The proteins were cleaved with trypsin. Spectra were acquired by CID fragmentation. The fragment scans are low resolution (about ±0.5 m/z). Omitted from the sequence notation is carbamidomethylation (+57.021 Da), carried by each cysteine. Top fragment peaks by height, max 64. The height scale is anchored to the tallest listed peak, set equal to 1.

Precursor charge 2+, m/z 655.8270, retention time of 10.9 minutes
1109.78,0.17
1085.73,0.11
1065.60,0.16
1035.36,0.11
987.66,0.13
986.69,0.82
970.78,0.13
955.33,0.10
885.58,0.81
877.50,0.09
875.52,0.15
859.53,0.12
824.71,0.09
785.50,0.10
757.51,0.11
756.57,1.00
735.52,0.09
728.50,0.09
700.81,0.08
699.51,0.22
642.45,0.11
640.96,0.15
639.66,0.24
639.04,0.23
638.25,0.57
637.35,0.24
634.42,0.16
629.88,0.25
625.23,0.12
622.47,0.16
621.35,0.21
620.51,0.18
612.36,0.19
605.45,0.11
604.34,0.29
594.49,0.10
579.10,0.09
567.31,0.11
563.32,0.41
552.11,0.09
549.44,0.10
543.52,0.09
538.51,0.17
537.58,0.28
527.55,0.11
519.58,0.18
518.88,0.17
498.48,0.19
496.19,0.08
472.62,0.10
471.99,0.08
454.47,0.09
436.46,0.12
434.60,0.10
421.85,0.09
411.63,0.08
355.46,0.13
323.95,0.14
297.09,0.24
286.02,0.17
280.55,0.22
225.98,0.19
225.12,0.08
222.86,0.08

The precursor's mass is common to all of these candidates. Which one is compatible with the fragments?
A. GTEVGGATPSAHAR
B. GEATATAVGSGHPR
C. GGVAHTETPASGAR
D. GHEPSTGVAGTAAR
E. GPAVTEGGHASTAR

The answer is E, GPAVTEGGHASTAR.

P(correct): 0.99
Labelled peaks: 543.52 is y11++, 579.10 is y12++, 594.49 is b7-H2O, 612.36 is b7, 642.45 is y6, 699.51 is y7, 756.57 is y8, 757.51 is y8 13C, 859.53 is b10-H2O, 877.50 is b10, 885.58 is y9, 986.69 is y10, 987.66 is y10 13C, 1065.60 is b12, 1085.73 is y11